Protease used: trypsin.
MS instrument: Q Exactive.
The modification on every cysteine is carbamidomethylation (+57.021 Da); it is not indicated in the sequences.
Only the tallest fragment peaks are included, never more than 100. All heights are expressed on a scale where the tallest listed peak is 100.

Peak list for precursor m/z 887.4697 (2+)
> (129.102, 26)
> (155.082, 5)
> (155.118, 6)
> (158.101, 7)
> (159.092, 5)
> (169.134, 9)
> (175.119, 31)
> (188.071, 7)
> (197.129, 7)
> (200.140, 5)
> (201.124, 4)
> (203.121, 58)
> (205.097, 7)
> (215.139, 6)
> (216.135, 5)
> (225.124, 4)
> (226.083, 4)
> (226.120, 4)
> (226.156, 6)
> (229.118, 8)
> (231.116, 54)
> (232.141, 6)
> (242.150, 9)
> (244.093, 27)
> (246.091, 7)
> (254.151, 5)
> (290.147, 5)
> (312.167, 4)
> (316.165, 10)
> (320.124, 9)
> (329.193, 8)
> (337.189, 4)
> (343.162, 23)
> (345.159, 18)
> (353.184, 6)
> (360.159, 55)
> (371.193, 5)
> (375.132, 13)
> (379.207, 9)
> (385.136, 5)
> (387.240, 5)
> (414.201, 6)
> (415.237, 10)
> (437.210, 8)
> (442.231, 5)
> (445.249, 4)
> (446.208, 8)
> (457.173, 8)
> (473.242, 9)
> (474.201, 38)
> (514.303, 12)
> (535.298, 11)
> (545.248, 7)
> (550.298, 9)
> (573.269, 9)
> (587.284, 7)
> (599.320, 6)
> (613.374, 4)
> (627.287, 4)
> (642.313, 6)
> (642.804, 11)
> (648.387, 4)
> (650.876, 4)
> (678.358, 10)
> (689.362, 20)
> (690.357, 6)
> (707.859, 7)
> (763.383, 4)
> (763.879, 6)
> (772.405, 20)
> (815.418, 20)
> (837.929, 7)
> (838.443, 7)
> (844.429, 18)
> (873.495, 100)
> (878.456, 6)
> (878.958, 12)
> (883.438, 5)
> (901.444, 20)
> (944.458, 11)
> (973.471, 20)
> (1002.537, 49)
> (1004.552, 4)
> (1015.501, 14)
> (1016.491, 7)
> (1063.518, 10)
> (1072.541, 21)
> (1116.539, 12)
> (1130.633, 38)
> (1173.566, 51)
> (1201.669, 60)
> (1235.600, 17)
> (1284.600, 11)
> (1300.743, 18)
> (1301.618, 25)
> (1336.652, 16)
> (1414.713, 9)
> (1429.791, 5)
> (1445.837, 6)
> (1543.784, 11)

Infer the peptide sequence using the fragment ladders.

The precursor is at m/z 887.4697, its charge is 2+, and its neutral mass is 1772.925 Da.

Beginning at water plus a proton (19.018), read the y ions from the C-terminus:
y1 175.119: +156.101 = R
y2 232.141: +57.022 = G
y3 379.207: +147.066 = F
y ion 535.298: +156.091 = perhaps R, or G + V (order unknown)
y ion 648.387: +113.089 = L/I
y ion 873.495: +225.108 = perhaps P + Q (order unknown)
y ion 1002.537: +129.042 = E
y ion 1130.633: +128.096 = K
y ion 1201.669: +71.036 = A
y ion 1300.743: +99.074 = V
y ion 1429.791: +129.048 = E
What is left from the last y ion to MH+: 344.14 = a gap, not read here

For the b series, read from the N-terminus and start from a proton (1.007):
b2 231.116: +230.109 = perhaps E + T, or M + V (order unknown)
b3 345.159: +114.043 = N
b4 474.201: +129.042 = E
b5 573.269: +99.068 = V
b7 772.405: +199.136 = perhaps A + K (order unknown)
b8 901.444: +129.039 = E

Putting the steps together: [gap 230.109]NEVAKE[gap 225.108]L[gap 156.091]FGR. This is not a full sequence. Any L could be I.

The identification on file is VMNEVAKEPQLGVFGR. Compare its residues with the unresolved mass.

VM accounts for the 230.109 gap (calc. 230.109).
PQ accounts for the 225.108 gap (calc. 225.111).
GV accounts for the 156.091 gap (calc. 156.090).
Peptide mass: 1772.924 Da (calculated).

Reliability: 99%
Fragment annotation: 175.119 [y1], 200.140 [int. AK], 201.124 [int. EV-CO], 203.121 [a2], 205.097 [int. FG], 226.083 [int. NE-H2O], 226.120 [int. PQ], 229.118 [int. EV], 231.116 [b2], 232.141 [y2], 242.150 [int. QL], 244.093 [int. NE], 246.091 [int. MN], 343.162 [int. NEV], 345.159 [b3], 375.132 [int. MNE], 379.207 [y3], 414.201 [int. NEVA], 446.208 [a4], 457.173 [b4-NH3], 474.201 [b4], 535.298 [y5], 573.269 [b5], 627.287 [b6-NH3], 648.387 [y6], 650.876 [y12++], 689.362 [b13-H2O++], 763.383 [b14-NH3++], 763.879 [b14-NH3++ 13C], 772.405 [b7], 837.929 [y15++], 873.495 [y8], 878.456 [prec-H2O++], 878.958 [prec-NH3++], 883.438 [b8-H2O], 901.444 [b8], 1002.537 [y9], 1130.633 [y10], 1201.669 [y11], 1300.743 [y12], 1429.791 [y13]
Likely co-fragmented peptide: MVELQGTAEHQLFDR/2 at m/z 887.44, with 290.147 [y2], 360.159 [b3], 473.242 [b4], 550.298 [y4], 678.358 [y5], 815.418 [y6], 944.458 [y7], 1015.501 [y8], 1116.539 [y9], 1173.566 [y10], 1301.618 [y11], 1414.713 [y12]